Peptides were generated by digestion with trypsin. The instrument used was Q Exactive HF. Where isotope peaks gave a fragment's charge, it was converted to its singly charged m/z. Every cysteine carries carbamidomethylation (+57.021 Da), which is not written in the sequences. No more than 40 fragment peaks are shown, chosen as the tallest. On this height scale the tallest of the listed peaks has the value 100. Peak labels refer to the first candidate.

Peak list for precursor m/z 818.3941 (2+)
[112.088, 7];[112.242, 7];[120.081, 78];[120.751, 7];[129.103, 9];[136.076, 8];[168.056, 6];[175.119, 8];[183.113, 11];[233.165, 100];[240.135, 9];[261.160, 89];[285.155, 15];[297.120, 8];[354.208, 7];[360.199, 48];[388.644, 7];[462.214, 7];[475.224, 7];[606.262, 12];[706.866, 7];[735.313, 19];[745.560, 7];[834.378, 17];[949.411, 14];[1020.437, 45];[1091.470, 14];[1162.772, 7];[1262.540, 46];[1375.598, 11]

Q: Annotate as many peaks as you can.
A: {"175.119": "y1", "360.199": "y4", "475.224": "y5", "606.262": "y6", "735.313": "y7", "834.378": "y8", "949.411": "y9", "1020.437": "y10", "1091.470": "y11", "1262.540": "y13", "261.160": "b2", "233.165": "a2", "285.155": "int(LGN)", "112.088": "immonium R-NH3", "120.081": "immonium F"}

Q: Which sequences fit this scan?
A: IFLGNAADVEMDGAGR, probability 99%

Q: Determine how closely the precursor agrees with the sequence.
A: Since the calculated m/z is 818.3934, the error works out to +0.9 ppm.

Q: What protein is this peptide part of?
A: Transcriptional regulator MraZ (mraZ, A0AAE6DH78), residues 72 to 87.